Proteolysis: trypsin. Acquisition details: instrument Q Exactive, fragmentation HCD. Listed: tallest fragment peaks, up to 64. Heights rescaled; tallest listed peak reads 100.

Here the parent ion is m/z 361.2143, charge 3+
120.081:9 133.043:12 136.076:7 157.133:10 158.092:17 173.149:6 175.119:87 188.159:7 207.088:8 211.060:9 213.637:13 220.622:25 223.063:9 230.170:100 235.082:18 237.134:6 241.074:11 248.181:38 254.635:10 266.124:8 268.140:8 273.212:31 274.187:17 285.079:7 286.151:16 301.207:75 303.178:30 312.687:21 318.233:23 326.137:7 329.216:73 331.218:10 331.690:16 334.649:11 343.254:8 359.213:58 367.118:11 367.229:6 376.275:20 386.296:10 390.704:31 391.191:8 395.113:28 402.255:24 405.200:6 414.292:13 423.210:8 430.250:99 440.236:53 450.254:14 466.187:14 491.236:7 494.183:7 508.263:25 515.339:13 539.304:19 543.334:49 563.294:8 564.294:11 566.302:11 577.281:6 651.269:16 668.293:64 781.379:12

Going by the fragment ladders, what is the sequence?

Since the precursor at m/z 361.2143 has charge 3+, its neutral mass is 1080.621 Da.

y fragments, read from the C-terminus, starting with one water and one proton (19.018):
y1 175.119: +156.101 = R
y2 303.178: +128.059 = Q
y3 440.236: +137.058 = H
y4 539.304: +99.068 = V
Taking the last y ion from MH+ leaves 542.32 = an unassigned stretch

In the b series, reading runs from the N-terminus and begins at a proton (1.007):
b1 359.213: +358.206 = E with the terminal +229.16
b2 430.250: +71.037 = A
b3 543.334: +113.084 = L/I

The peptide in the match is (tmt)-EALVHQR, at 1080.624 Da by calculation. The ladders do not distinguish L from I.

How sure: confident, 99%
Assigned peaks: 175.12 is y1; 303.18 is y2; 440.24 is y3; 220.62 is y3++; 539.30 is y4; 359.21 is b1; 430.25 is b2; 543.33 is b3; 158.09 is y1-NH3; 286.15 is y2-NH3; 423.21 is y3-NH3; 331.22 is a1; 402.26 is a2; 515.34 is a3; 230.17 is cleaved tag